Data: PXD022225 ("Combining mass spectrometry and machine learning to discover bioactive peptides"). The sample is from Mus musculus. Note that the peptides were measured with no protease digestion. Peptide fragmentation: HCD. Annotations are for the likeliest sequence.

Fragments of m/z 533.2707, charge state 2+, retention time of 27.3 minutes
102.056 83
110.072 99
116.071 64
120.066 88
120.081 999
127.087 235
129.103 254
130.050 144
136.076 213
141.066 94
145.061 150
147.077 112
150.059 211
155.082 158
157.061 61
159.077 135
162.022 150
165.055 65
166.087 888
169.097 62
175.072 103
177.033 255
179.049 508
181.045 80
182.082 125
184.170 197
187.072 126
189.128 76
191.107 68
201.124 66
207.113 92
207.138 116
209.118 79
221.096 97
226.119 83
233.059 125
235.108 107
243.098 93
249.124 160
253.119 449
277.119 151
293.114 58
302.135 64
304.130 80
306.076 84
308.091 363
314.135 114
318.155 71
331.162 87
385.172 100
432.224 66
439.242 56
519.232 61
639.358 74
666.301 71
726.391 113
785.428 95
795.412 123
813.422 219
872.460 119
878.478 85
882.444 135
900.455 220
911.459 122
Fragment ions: 166.09 (y1+ +F); 253.12 (y2+ +S); 911.46 (y9+); 155.08 (b2+ +GP); 439.24 (b5+ +GAR); 639.36 (b7+ +IS); 726.39 (b8+ +S); 813.42 (b9+ +S); 900.46 (b10+ +S); 235.11 (y2-H2O+); 795.41 (b9-H2O+); 882.44 (b10-H2O+); 127.09 (a2+); 785.43 (a9+); 872.46 (a10+); 226.12 (internal PGA); 120.08 (immonium F)
Match: GPGARISSSSF
Match probability: 0.99
Chemical formula: C45H72N14O16; Theoretical neutral mass: 1064.5251 Da; Cleavages seen: 6 of 10; Source protein: Keratin, type II cytoskeletal 8 (Krt8, P11679); Protein's organism: Mus musculus; Observed mass: 1064.527 Da; Residues the ladder does not order: G1-P2, G3-R5, I6-S7